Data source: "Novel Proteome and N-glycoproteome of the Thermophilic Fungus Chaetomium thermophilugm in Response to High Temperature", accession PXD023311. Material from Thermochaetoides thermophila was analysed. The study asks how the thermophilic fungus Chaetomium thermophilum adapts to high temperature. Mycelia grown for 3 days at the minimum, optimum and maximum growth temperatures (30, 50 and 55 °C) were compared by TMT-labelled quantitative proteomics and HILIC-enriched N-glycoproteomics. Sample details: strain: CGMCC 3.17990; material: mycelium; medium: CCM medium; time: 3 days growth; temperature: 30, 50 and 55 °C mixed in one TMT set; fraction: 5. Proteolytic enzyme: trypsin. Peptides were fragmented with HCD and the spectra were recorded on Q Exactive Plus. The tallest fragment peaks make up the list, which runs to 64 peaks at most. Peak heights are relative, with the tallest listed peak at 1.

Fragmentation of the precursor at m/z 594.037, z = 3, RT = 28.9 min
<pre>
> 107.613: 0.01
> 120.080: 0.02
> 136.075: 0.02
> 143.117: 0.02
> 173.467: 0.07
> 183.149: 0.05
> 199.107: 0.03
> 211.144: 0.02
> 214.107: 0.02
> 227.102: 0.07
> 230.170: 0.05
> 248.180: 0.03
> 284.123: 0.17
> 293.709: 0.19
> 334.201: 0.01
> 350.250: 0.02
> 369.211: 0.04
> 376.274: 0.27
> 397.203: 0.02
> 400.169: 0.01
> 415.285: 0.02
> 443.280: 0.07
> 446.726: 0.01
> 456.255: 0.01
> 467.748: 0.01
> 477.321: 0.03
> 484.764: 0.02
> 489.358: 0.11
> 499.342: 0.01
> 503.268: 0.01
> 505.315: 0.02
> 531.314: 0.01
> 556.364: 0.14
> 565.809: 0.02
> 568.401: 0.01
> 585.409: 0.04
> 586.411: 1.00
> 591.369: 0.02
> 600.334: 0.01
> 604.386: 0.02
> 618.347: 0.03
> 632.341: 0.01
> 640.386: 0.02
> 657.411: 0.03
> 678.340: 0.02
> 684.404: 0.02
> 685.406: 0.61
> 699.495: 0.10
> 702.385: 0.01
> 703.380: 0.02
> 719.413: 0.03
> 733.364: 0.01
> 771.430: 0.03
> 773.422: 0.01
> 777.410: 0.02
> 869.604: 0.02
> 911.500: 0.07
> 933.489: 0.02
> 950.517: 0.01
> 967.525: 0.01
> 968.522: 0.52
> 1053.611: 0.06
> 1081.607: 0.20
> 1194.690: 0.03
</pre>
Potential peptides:
* (tmt)-GGVLEPEGIIPIK(tmt) (0.99)
Calculated monoisotopic mass: 1779.0912 Da
Intensity explained: 83%
Protein match: Acetyl-CoA carboxylase-like protein (CTHT_0021690, G0S3L5)
Precursor neutral mass: 1779.089 Da
Peak identities: 183.149: internal IP-CO, 199.107: internal EP-CO, 211.144: internal IP, 227.102: internal EP, 230.170: whole tag, 284.123: internal PEG, 293.709: y3++, 350.250: y4++, 376.274: y1, 415.285: a3, 443.280: b3, 489.358: y2, 556.364: b4, 568.401: y3-H2O, 586.411: y3, 657.411: a5, 685.406: b5, 699.495: y4, 869.604: y6, 911.500: b7, 950.517: b8-H2O, 968.522: b8, 1053.611: a9, 1081.607: b9, 1194.690: b10